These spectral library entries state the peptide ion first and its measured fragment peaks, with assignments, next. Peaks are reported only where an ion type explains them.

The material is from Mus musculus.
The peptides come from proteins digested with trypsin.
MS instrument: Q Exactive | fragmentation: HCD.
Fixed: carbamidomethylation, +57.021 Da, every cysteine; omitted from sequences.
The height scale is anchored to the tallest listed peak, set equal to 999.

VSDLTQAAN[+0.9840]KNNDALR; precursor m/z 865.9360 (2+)
175.119;319 y1
230.113;233 internal-TQ
284.123;272 b3-18
302.134;925 b3
359.240;729 y3
387.223;246 a4
415.214;116 b4
417.197;195 internal-SDLT
474.266;158 y4
498.256;212 b5-18
516.267;224 b5
588.310;311 y5
644.319;143 b6
697.349;149 b7-18
702.353;267 y6
715.364;172 b7
830.447;522 y7
928.443;166 y8-17
945.475;999 y8
1016.510;991 y9
1087.546;830 y10
1197.596;137 y11-18
1198.587;211 y11-17
1215.596;290 y11
1316.649;315 y12
Est. probability: 0.85
Competing matches: VSDLTQAANKN[+0.9840]NDALR [0.10]